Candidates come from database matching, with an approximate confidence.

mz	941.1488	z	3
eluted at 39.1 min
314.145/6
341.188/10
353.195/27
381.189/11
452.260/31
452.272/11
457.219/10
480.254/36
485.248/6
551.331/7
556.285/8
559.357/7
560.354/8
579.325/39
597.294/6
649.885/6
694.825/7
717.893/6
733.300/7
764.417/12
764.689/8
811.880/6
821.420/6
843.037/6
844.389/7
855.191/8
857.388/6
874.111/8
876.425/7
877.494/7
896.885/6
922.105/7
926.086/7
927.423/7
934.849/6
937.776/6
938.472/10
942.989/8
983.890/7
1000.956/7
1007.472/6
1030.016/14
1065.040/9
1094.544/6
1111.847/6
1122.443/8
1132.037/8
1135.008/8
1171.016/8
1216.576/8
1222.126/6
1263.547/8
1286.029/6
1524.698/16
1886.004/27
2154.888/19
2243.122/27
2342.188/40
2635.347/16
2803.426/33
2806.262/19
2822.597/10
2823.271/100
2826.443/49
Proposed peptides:
1. VSGHVVNAGDGQHEHPTQALLDALSIR 0.90
Mods: none
Monoisotopic mass: 2820.4267 Da
Error: -0.8 ppm
Explained intensity: 37%
Organism: Caulobacter vibrioides
Peak annotations: y22 = 2342.188 | b6 = 579.325 | b5 = 480.254 | a5 = 452.260 | a4 = 353.195 | y17 = 1886.004 | y21 = 2243.122 | y25 = 2635.347 | b15 = 1524.698 | b8 = 764.417 | b4 = 381.189 | y20^2+ = 1065.040 | b22^2+ = 1132.037 | y5 = 559.357 | a6 = 551.331 | b9 = 821.420

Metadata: The sample was sourced from Caulobacter vibrioides NA1000. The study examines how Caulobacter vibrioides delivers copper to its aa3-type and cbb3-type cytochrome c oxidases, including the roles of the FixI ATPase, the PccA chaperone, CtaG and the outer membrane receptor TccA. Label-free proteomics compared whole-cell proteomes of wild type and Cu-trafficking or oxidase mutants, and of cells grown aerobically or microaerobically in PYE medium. Sample details: strain: NA1000; material: whole cells. Proteins were proteolysed with trypsin. Mass spectrometer used: timsTOF Pro.